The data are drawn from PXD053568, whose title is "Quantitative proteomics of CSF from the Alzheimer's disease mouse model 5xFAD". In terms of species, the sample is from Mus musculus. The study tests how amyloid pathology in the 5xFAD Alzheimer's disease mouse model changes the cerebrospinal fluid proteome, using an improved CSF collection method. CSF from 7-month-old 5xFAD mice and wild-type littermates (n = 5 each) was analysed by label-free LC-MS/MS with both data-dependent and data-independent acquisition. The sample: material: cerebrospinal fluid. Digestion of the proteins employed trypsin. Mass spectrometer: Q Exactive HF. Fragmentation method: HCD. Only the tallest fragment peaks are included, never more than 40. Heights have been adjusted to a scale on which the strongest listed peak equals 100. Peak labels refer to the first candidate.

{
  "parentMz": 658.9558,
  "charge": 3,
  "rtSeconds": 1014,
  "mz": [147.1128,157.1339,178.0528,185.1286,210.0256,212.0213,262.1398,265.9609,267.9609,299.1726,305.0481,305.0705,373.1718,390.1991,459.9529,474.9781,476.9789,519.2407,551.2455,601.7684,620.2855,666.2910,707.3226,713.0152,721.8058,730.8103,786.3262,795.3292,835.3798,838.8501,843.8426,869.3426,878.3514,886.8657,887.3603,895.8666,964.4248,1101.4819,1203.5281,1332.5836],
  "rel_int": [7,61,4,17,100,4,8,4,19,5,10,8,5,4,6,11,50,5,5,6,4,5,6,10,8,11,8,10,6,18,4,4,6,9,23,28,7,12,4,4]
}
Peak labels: 147.1128 (y1 +K) | 262.1398 (y2 +D) | 390.1991 (y3 +Q) | 519.2407 (y4 +E) | 620.2855 (y5 +T) | 707.3226 (y6 +S) | 835.3798 (y7 +Q) | 964.4248 (y8 +E) | 1101.4819 (y9 +H) | 551.2455 (y9^2) | 601.7684 (y10^2 +T) | 666.2910 (y11^2 +E) | 730.8103 (y12^2 +E) | 795.3292 (y13^2 +E) | 838.8501 (y14^2 +S) | 895.8666 (y15^2 +N) | 185.1286 (b2 +AL) | 299.1726 (b3 +N) | 373.1718 (y3-17) | 721.8058 (y12-18^2) | 786.3262 (y13-18^2) | 886.8657 (y15-18^2) | 887.3603 (y15-17^2) | 157.1339 (a2)
Possible sequences:
1. ALNSEEETHEQSTEQDK (99%)
Chemical formula: C78H123N23O37
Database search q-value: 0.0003
Protein match: SPARC-like protein 1 (Sparcl1, P70663)
Residues: 67-83
Taxon: Mus musculus
Cleavage: one end was not made by the enzyme
Residues whose order the peaks leave open: A1-L2